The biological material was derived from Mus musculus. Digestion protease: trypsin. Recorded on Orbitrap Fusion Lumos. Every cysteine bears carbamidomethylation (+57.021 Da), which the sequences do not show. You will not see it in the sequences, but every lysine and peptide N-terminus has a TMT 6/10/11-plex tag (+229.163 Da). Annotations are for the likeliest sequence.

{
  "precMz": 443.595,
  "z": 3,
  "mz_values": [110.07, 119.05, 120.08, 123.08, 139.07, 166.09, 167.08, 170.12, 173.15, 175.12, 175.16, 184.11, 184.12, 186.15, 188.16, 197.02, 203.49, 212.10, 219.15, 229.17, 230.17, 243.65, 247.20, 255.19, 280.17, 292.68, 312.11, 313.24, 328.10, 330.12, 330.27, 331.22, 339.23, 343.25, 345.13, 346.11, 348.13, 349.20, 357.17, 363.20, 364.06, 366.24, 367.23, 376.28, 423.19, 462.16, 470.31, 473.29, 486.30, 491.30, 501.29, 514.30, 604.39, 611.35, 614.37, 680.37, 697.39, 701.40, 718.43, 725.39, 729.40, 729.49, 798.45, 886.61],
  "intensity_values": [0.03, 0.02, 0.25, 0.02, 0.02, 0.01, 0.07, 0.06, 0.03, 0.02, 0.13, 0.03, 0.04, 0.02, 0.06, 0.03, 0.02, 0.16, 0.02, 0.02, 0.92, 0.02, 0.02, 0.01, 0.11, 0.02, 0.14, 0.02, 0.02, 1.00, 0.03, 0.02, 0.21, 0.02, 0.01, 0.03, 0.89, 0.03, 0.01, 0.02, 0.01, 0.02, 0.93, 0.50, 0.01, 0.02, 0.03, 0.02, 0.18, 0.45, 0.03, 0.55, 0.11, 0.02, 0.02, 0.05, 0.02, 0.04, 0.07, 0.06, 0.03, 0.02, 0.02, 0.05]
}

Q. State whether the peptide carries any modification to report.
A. No reportable modification.

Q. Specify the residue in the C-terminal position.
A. Lysine [K].

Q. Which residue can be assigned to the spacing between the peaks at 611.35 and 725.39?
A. The distance between the peaks is 114.04, which fits the residue mass of asparagine (N), 114.04.

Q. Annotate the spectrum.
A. 376.28 (y1), 491.30 (y2), 604.39 (y3), 718.43 (y4), 367.23 (b1), 184.12 (b1++), 514.30 (b2), 611.35 (b3), 725.39 (b4), 363.20 (b4++), 473.29 (y2-H2O), 701.40 (y4-NH3), 798.45 (y5-NH3), 339.23 (a1), 486.30 (a2), 697.39 (a4), 184.11 (internal-PN-CO), 212.10 (internal-PN), 110.07 (immonium H), 120.08 (immonium F), 230.17 (whole tag)

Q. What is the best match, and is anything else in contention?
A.
- HFPNIDK | 0.99

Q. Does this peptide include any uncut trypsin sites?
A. No missed sites.

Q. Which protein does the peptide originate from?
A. Cytoplasmic dynein 1 heavy chain 1 (Dync1h1, Q9JHU4), residues 2855 to 2861.

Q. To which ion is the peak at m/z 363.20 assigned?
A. The ion b4++ gives the peak at m/z 363.20; it corresponds to the first 4 residues (HFPN), charge 2+.

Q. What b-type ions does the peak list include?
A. b1, b2, b3 and b4.